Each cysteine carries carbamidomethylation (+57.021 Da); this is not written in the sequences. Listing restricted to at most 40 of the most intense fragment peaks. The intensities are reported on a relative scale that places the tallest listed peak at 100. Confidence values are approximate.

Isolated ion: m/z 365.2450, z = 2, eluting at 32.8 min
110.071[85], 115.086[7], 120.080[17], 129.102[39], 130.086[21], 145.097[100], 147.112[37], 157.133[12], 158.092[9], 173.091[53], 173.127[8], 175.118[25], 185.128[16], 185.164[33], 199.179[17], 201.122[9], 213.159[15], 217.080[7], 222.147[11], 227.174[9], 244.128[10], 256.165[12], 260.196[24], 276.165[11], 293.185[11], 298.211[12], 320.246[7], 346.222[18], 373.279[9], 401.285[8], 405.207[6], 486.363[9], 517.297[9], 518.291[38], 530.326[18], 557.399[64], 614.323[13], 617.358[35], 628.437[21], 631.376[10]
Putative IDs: {"TAALILK": 0.99}
Mods: none
Chemical formula: C34H64N8O9
Calculated mass: 728.4796 Da
Error: -5.7 ppm
Cleavages seen: 6 of 6
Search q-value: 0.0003
Protein's organism: Homo sapiens
Neutral mass: 728.475 Da
Labelled peaks:
- 129.102: y1-H2O
- 130.086: y1-NH3
- 145.097: a2
- 147.112: y1
- 173.091: b2
- 244.128: b3
- 256.165: int. AAL
- 260.196: y2
- 298.211: int. ALI
- 373.279: y3
- 486.363: y4
- 557.399: y5
- 628.437: y6

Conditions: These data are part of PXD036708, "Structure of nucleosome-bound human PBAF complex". Species sampled: Homo sapiens. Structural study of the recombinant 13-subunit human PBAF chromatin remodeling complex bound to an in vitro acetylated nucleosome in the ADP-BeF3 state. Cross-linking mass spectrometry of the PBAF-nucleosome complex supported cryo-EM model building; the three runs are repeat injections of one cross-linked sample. Sample conditions: strain: Expi293F; material: purified recombinant PBAF complex bound to acetylated nucleosome; treatment: DSS cross-linking with ADP-BeF3. The protease here was trypsin. Spectra were recorded on Q Exactive using HCD fragmentation.